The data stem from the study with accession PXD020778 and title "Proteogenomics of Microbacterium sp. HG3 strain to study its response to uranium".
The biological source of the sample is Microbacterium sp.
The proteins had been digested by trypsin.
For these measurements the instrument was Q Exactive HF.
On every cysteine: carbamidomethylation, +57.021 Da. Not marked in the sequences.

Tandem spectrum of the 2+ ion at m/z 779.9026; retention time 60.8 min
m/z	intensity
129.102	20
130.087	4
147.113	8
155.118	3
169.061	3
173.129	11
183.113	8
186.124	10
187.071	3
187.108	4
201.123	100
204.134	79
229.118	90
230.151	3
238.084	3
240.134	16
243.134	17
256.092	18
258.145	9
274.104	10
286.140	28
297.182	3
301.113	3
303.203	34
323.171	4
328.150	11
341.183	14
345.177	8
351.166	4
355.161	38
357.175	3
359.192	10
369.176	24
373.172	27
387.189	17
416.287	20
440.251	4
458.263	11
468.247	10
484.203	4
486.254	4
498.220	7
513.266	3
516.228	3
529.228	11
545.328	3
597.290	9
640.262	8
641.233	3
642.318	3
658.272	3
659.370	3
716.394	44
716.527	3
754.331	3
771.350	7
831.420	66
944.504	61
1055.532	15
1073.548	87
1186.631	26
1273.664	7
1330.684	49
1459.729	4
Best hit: VEGSIELDGNELVGK
Estimated confidence: very high, 99%
Mods: none; Molecular formula: C66H111N17O26; Calculated mass: 1557.7886 Da; Cleavages seen: 14 of 14; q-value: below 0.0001
Explained peaks: y1-H2O 129.102; y1-NH3 130.087; y1 147.113; internal EG-H2O 169.061; y2-H2O 186.124; internal EG 187.071; y2-NH3 187.108; a2 201.123; y2 204.134; b2 229.118; internal IE 243.134; internal EGS-H2O 256.092; a3 258.145; internal EGS 274.104; b3 286.140; internal GNE 301.113; y3 303.203; a4 345.177; b4-H2O 355.161; internal NEL 357.175; b4 373.172; internal EGSI 387.189; y4 416.287; a5 458.263; b5-H2O 468.247; b5 486.254; y5 545.328; b6-H2O 597.290; y6 659.370; y7 716.394; y8 831.420; y9 944.504; y10-H2O 1055.532; y10 1073.548; y11 1186.631; y12 1273.664; y13 1330.684; y14 1459.729